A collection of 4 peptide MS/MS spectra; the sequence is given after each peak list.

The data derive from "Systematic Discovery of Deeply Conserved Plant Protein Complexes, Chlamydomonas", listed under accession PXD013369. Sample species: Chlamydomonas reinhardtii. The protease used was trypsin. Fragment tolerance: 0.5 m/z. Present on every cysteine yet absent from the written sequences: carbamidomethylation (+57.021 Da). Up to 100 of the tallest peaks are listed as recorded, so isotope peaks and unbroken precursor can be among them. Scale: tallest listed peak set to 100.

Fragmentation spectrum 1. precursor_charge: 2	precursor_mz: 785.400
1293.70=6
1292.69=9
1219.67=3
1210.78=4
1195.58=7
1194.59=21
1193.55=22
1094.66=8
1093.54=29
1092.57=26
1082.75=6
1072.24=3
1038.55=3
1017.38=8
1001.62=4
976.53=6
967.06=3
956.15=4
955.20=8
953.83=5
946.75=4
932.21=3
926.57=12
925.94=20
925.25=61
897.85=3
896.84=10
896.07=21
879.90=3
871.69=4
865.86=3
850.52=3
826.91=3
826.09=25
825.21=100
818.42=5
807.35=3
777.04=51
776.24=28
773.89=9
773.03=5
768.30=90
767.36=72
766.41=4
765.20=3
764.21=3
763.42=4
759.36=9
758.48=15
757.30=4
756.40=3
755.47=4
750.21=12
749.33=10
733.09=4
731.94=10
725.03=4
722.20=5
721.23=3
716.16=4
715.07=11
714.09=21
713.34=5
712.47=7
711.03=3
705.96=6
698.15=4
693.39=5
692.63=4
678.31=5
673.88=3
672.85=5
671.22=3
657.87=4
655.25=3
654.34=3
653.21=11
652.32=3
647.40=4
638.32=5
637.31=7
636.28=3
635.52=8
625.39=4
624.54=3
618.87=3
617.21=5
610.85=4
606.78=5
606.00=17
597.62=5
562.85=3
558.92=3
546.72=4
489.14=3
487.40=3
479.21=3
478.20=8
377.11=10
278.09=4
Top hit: NYVTPTNYLETVR (prob. 90%)
Peak assignments: 278.09 [b2] | 377.11 [b3] | 478.20 [b4] | 479.21 [b4 isotope] | 617.21 [y5] | 763.42 [y6-NH3] | 776.24 [prec-H2O++] | 1092.57 [y9] | 1193.55 [y10] | 1194.59 [y10 isotope] | 1292.69 [y11] | 1293.70 [y11 isotope]

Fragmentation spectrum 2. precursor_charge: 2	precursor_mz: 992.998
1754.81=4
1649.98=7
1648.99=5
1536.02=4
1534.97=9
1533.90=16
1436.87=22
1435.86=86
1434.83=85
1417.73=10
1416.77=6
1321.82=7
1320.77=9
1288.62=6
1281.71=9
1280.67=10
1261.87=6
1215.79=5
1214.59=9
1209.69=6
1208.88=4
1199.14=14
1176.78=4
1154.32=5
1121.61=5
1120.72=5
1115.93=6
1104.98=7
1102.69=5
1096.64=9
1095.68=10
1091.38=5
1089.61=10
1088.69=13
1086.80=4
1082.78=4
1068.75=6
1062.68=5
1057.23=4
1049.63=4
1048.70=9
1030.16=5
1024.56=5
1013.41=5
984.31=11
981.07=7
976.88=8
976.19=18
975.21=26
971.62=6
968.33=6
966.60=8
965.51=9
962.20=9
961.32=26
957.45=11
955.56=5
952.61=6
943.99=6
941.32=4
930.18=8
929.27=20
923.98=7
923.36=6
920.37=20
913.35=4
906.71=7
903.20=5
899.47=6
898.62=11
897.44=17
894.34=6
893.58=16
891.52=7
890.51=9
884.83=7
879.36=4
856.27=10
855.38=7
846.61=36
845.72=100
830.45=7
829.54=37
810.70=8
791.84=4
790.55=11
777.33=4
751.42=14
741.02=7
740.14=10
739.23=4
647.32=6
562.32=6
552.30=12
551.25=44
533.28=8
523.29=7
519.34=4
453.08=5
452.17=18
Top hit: AGAHDVPEIVVSYKNEEK (prob. 99%)
Peak assignments: 452.17 [b5] | 453.08 [b5 isotope] | 519.34 [y4] | 523.29 [a6] | 533.28 [b6-H2O] | 551.25 [b6] | 552.30 [b6 isotope] | 647.32 [y5] | 777.33 [b8] | 879.36 [y7-H2O] | 890.51 [b9] | 893.58 [y15++] | 897.44 [y7] | 898.62 [y7 isotope] | 929.27 [y16++] | 957.45 [y17++] | 971.62 [b10-H2O] | 984.31 [prec-H2O++] | 1088.69 [b11] | 1089.61 [b11 isotope] | 1095.68 [y9] | 1320.77 [b13-H2O or y11-NH3] | 1416.77 [y12-H2O] | 1417.73 [y12-NH3] | 1434.83 [y12] | 1435.86 [y12 isotope] | 1533.90 [y13] | 1534.97 [y13 isotope] | 1648.99 [y14]

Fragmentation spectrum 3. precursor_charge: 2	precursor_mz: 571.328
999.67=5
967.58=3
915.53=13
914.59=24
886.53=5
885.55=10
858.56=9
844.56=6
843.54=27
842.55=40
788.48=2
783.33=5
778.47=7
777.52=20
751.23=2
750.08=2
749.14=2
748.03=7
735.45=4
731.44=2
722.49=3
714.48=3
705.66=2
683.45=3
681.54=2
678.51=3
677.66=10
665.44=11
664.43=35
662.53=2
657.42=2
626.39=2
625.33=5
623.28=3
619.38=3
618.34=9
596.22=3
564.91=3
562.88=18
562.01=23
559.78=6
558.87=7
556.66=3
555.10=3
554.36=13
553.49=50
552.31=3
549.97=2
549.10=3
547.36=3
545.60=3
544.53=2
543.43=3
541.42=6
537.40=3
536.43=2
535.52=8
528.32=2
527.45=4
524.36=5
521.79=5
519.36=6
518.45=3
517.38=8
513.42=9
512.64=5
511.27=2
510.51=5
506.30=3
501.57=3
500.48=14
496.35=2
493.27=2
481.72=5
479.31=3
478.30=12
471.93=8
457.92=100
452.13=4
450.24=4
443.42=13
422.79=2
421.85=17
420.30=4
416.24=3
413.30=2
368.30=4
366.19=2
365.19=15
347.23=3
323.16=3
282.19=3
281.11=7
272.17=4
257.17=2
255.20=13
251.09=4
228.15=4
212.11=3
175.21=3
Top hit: VQHIFTQLR (prob. 99%)
Peak assignments: 175.21 [y1] | 228.15 [b2] | 347.23 [b3-H2O] | 365.19 [b3] | 366.19 [b3 isotope] | 416.24 [y3] | 457.92 [y7++] | 478.30 [b4] | 479.31 [b4 isotope] | 517.38 [y4] | 518.45 [y4 isotope] | 625.33 [b5] | 626.39 [b5 isotope] | 664.43 [y5] | 665.44 [y5 isotope] | 777.52 [y6] | 778.47 [y6 isotope] | 914.59 [y7] | 915.53 [y7 isotope] | 967.58 [b8]

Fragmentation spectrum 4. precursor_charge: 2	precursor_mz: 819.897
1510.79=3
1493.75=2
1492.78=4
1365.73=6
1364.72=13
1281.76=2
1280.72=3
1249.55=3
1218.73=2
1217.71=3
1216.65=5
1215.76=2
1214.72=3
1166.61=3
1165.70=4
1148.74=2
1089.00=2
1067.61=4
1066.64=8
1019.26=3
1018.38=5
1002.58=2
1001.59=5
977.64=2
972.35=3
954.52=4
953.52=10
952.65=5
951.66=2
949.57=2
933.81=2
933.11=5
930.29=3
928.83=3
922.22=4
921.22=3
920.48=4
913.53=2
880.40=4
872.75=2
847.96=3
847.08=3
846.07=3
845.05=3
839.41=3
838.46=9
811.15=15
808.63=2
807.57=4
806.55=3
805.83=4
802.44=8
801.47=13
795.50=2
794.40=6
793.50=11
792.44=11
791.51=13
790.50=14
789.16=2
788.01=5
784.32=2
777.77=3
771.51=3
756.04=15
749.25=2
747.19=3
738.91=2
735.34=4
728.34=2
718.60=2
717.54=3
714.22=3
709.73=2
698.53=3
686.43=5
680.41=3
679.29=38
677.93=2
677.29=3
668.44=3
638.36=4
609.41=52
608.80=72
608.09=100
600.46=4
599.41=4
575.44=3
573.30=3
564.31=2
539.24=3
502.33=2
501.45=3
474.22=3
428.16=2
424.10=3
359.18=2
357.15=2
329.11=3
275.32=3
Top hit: KDDDVIDAEFTDKK (prob. 99%)
Peak assignments: 275.32 [y2] | 359.18 [b3] | 474.22 [b4] | 573.30 [b5] | 638.36 [y5] | 668.44 [b6-H2O] | 686.43 [b6] | 756.04 [y13++] | 801.47 [b7] | 802.44 [b7 isotope] | 811.15 [prec-H2O++] | 838.46 [y7] | 839.41 [y7 isotope] | 953.52 [y8] | 954.52 [y8 isotope] | 1001.59 [b9] | 1002.58 [b9 isotope] | 1066.64 [y9] | 1067.61 [y9 isotope] | 1165.70 [y10] | 1166.61 [y10 isotope] | 1249.55 [b11] | 1280.72 [y11] | 1281.76 [y11 isotope] | 1364.72 [b12] | 1365.73 [b12 isotope] | 1510.79 [y13]